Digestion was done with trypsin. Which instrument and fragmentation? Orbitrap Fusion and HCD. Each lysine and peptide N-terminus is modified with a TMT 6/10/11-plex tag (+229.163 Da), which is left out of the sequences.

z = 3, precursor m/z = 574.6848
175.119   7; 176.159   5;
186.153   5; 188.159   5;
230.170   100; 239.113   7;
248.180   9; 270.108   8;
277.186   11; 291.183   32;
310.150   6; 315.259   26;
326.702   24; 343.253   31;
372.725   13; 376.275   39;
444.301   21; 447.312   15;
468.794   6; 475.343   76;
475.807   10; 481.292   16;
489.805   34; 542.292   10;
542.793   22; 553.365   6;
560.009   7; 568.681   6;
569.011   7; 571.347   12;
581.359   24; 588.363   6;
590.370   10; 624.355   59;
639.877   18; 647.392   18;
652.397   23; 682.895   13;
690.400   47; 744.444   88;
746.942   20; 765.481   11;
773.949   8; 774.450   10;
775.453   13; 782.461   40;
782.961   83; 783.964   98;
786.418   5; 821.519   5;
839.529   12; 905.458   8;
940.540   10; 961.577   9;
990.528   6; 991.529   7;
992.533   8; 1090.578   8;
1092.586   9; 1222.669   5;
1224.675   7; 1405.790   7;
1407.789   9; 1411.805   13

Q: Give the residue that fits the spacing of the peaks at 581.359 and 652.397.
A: It works out to 71.038, which fits alanine (A) (residue mass 71.037).

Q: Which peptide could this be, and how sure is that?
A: ITHALGRPGDVK [0.99]

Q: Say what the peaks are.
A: cleaved tag 230.170; internal-TH 239.113; internal-PGD 270.108; b3(2+) 291.183; internal-THA 310.150; a1 315.259; b4(2+) 326.702; b1 343.253; y5(2+) 372.725; y1 376.275; b2 444.301; y2 475.343; b7-NH3(2+) 481.292; b7(2+) 489.805; a3 553.365; precursor-H2O(3+) 568.681; precursor-NH3(3+) 569.011; y9(2+) 571.347; b3 581.359; y3 590.370; b10(2+) 624.355; y10(2+) 639.877; y4 647.392; b4 652.397; y11(2+) 690.400; y5 744.444; b5 765.481; y7-NH3 940.540; b7-NH3 961.577

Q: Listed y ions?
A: y1, y2, y3, y4, y5, y9, y10 and y11.

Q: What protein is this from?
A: LD44221p (CG11005, Q8SX57), residues 212 to 223.

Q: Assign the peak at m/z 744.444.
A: m/z 744.444: y5, the last 5 residues (PGDVK), charge 1+.

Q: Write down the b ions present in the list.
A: b1, b2, b3, b4, b5, b7 and b10.